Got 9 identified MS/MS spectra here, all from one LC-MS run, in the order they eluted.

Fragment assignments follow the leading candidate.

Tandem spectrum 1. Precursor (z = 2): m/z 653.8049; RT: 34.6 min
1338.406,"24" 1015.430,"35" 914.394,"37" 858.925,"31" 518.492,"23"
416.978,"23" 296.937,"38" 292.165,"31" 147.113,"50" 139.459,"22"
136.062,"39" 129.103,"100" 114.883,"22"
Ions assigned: y1 +K = 147.11, y8 = 914.39, y9 +T = 1015.43, b2 +YK = 292.17, y1-H2O = 129.10
Proposed peptide: YKTHDENNSAK
Confidence: fairly high, 90%
Modified residues: none
Formula: C54H83N17O21
Calculated monoisotopic mass: 1305.5949 Da
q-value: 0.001

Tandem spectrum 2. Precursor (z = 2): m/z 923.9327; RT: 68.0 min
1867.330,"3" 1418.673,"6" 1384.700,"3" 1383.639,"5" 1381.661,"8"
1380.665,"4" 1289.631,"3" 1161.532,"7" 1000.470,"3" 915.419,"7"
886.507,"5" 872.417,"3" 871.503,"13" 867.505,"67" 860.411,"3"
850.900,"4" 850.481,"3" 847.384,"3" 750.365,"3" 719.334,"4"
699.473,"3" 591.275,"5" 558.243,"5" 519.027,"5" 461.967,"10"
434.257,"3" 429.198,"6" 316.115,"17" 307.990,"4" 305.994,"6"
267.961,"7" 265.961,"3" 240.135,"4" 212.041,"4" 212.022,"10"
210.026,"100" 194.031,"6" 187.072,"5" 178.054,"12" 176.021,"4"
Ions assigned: y5 = 591.28, y6 +Q = 719.33, y9 +WQQ = 1161.53, y10 +K = 1289.63, y11 +E = 1418.67, b2 +DA = 187.07, b3 +E = 316.12, b4 +I = 429.20, b5 +E = 558.24, b7 +KW = 872.42, b8 +Q = 1000.47, b11 +QQK = 1384.70, b12²⁺ +D = 750.37, b14²⁺ +SN = 850.90, parent-NH3²⁺ = 915.42
Proposed peptide: DAEIEKWQQQKDSNQ
Confidence: high, 99%
Modified residues: none
Formula: C77H119N23O30
Calculated monoisotopic mass: 1845.8493 Da
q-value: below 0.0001

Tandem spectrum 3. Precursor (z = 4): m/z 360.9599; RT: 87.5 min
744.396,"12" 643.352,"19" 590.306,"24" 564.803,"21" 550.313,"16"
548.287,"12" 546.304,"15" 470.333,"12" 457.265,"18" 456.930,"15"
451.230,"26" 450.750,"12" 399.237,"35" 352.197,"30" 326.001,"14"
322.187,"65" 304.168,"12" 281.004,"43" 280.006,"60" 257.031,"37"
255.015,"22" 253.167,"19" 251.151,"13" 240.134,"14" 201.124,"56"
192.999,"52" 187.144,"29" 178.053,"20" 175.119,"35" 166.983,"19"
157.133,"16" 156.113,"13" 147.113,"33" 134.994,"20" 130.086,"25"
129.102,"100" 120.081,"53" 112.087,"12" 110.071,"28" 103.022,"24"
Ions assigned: y1 +K = 147.11, y4 +REN = 546.30, y5 +P = 643.35, y6 +T = 744.40, y9²⁺ +NKI = 550.31, y1-H2O = 129.10, y1-NH3 = 130.09, a2 = 201.12, Imm-R-NH3 = 112.09
Proposed peptide: IDINKITPRENK
Confidence: fairly high, 90%
Modified residues: none
Formula: C62H109N19O20
Calculated monoisotopic mass: 1439.8096 Da
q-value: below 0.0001

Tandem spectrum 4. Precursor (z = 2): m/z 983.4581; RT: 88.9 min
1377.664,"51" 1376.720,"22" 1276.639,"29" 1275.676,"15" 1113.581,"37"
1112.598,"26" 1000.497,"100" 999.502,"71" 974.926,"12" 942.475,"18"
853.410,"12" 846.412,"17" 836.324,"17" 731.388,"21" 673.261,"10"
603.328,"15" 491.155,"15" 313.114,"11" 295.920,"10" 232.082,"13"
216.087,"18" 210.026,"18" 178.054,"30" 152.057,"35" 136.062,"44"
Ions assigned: y5 = 603.33, y7 +GA = 731.39, y9 +PN = 942.48, y10 +G = 999.50, y11 +I = 1112.60, y12 +Y = 1275.68, y13 +T = 1376.72, b5 = 491.16, y16-NH3²⁺ = 853.41, b4-H2O = 313.11, b7-H2O = 673.26, b8-H2O = 836.32
Proposed peptide: DGASC(cam)VTYIGPNGAGHYVK
Confidence: fairly high, 90%
Modified residues: carbamidomethylation on C5
Formula: C85H128N24O28S
Calculated monoisotopic mass: 1964.9051 Da
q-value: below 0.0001

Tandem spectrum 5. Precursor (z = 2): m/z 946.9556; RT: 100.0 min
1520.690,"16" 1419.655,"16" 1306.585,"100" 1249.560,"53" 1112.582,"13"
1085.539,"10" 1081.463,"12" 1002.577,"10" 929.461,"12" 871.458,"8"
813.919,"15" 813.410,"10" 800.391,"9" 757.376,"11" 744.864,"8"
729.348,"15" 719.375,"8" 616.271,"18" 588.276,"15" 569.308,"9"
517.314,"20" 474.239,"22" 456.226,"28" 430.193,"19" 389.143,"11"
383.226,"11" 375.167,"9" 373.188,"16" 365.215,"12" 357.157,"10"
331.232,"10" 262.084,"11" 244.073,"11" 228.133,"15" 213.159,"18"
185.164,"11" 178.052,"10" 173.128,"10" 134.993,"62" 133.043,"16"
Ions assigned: y9 = 1081.46, y11 +PA = 1249.56, y12 +G = 1306.59, y13 +I = 1419.66, y14 +T = 1520.69, b2 +IV = 213.16, b3 +C(cam) = 373.19, b4 +T = 474.24, y11-H2O²⁺ = 616.27, b4-H2O = 456.23, b5-H2O = 569.31, a2 = 185.16, internal C(cam)T-H2O = 244.07, internal C(cam)T = 262.08, internal C(cam)TI-H2O = 357.16, internal C(cam)TI = 375.17, Imm-C(cam) = 133.04
Proposed peptide: IVC(cam)TIGPASESEEMIEK
Confidence: fairly high, 90%
Modified residues: carbamidomethylation on C3
Formula: C79H133N19O30S2
Calculated monoisotopic mass: 1891.8907 Da
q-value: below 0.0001

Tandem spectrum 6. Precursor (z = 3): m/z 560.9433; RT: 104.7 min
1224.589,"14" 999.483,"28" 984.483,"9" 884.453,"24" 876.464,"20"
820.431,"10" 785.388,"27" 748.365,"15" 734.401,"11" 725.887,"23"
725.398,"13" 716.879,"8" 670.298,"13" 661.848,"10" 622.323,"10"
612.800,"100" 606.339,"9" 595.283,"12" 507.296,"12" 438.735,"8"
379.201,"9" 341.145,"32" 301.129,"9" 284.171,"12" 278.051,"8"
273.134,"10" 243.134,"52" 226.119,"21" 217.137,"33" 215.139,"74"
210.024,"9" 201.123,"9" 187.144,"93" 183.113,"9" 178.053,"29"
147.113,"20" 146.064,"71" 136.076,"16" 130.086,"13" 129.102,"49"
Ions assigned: y1 +K = 147.11, y3 +TM = 379.20, y4 +K = 507.30, y5 +D = 622.32, y6 +Y = 785.39, y7 +V = 884.45, y8 +D = 999.48, y10 +PQ = 1224.59, y10²⁺ = 612.80, b2 +IE = 243.13, y1-H2O = 129.10, y1-NH3 = 130.09, a2 = 215.14, internal PQ = 226.12, internal DPQ = 341.15, Imm-Y = 136.08
Proposed peptide: IEVDPQDVYDKTMK
Confidence: high, 99%
Modified residues: none
Formula: C73H117N17O26S
Calculated monoisotopic mass: 1679.8076 Da
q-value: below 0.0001

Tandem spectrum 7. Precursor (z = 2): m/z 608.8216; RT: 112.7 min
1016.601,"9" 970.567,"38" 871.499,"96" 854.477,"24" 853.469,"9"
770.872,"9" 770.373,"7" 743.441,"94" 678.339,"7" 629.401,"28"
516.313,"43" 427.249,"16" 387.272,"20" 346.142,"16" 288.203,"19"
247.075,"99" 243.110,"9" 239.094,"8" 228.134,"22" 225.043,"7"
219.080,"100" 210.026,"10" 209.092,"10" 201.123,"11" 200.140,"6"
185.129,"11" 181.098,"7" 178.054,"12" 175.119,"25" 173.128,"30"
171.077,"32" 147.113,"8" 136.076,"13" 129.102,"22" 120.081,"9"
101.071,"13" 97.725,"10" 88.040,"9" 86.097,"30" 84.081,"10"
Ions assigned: y1 +R = 175.12, y2 +L = 288.20, y3 +V = 387.27, y4 +E = 516.31, y5 +I = 629.40, y6 +N = 743.44, y7 +Q = 871.50, y8 +V = 970.57, b2 +DM = 247.08, b3 +V = 346.14, y7-NH3 = 854.48, y7-H2O²⁺ = 427.25, a1 = 88.04, a2 = 219.08, internal VQ-CO = 200.14, internal VQ = 228.13, internal QN = 243.11, Imm-L/I = 86.10, Imm-Q = 101.07
Proposed peptide: DMVQNIEVLR
Confidence: high, 99%
Modified residues: none
Formula: C51H89N15O17S
Calculated monoisotopic mass: 1215.6282 Da
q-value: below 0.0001

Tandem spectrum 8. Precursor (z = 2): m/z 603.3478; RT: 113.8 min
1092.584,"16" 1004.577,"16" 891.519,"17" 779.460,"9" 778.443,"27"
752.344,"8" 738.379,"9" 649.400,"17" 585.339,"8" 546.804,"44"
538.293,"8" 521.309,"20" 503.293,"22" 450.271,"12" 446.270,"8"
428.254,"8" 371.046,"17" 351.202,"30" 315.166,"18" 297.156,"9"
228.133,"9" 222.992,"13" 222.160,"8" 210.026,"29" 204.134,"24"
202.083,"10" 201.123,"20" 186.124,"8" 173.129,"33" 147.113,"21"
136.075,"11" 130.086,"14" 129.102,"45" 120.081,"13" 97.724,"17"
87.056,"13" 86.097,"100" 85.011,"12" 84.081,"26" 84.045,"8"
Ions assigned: y1 +K = 147.11, y2 +G = 204.13, y3 +F = 351.20, y4 +V = 450.27, y5 +A = 521.31, y6 +K = 649.40, y7 +E = 778.44, y8 +L = 891.52, y8²⁺ = 446.27, y9²⁺ +N = 503.29, y10²⁺ +S = 546.80, b2 +IS = 201.12, b3 +N = 315.17, b4 +L = 428.25, y1-H2O = 129.10, y1-NH3 = 130.09, y2-H2O = 186.12, y10-NH3²⁺ = 538.29, b3-H2O = 297.16, a2 = 173.13, internal SN = 202.08, internal NL = 228.13, Imm-E-H2O = 84.05, Imm-K-NH3 = 84.08, Imm-L/I = 86.10, Imm-N = 87.06, Imm-F = 120.08
Proposed peptide: ISNLEKAVFGK
Confidence: high, 99%
Modified residues: none
Formula: C55H92N14O16
Calculated monoisotopic mass: 1204.6816 Da
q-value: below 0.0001

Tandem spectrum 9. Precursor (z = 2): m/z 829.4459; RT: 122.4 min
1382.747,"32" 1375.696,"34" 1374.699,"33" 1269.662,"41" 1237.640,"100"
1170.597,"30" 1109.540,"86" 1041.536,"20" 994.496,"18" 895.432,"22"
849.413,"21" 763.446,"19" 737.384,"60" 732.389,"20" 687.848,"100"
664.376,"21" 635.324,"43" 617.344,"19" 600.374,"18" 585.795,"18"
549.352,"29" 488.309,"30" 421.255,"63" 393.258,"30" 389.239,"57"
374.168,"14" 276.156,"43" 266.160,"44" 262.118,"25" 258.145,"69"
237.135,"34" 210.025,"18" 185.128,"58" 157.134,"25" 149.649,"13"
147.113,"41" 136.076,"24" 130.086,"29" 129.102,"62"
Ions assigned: y1 +K = 147.11, y2 +E = 276.16, y3 +L = 389.24, y4 +V = 488.31, y5 +E = 617.34, y6 +D = 732.39, y7 +Y = 895.43, y8 +V = 994.50, y9 +D = 1109.54, y10 +K = 1237.64, y11 +H = 1374.70, y11²⁺ = 687.85, y12²⁺ +V = 737.38, b2 +AI = 185.13, b4 +VH = 421.26, b5 +K = 549.35, b6 +D = 664.38, b7 +V = 763.45, b9 +YD = 1041.54, b10 +E = 1170.60, b10²⁺ = 585.80, b11 +V = 1269.66, b11²⁺ = 635.32, b12 +L = 1382.75, y1-H2O = 129.10, y1-NH3 = 130.09, y2-H2O = 258.15, a2 = 157.13, a4 = 393.26, internal VH = 237.14, internal HK = 266.16, Imm-Y = 136.08, y11+i = 1375.70
Proposed peptide: AIVHKDVYDEVLEK
Confidence: high, 99%
Modified residues: none
Formula: C75H120N18O24
Calculated monoisotopic mass: 1656.8723 Da
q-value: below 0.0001

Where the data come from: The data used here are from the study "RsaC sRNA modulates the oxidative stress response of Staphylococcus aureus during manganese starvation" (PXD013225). Sample species: Staphylococcus aureus. The study examines how the atypical small RNA RsaC of Staphylococcus aureus controls the oxidative stress response, manganese import and nutritional immunity. Label-free proteomics compared cytoplasmic proteins of tested strains grown for 6 h in BHI or in manganese-depleted (chelex-treated) BHI with or without added MnCl2. Sample details: material: cytoplasmic proteins; method: label-free nanoLC-MS/MS. Cleaved with trypsin.